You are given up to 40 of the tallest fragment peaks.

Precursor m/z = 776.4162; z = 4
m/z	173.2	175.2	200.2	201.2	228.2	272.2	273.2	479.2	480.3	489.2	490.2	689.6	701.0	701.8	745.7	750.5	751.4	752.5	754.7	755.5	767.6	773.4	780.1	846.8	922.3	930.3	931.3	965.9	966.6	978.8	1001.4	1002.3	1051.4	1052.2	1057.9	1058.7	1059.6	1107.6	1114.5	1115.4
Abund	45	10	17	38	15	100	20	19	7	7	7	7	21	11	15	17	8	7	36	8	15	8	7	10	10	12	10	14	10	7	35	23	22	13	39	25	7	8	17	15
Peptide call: TVINFDNAIIAAGSRPIQ[+0.9840]LPFIPHEDPR (unlikely, 20%) or TVINFDNAIIAAGSRPIQLPFIPHEDPR at M+1 (unlikely, 5%)
Assignments, assuming the first:
- 173.2: a2
- 175.2: y1
- 201.2: b2
- 272.2: y2
- 750.5: y6
- 751.4: y6 M+1
- 965.9: y17++
- 1001.4: y18++ or y27+++
- 1057.9: y19++
- 1107.6: y9
- 1114.5: y20++

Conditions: Digestion: trypsin. Instrument: Orbitrap Fusion, HCD. Fragment m/z values are accurate only to about 0.5.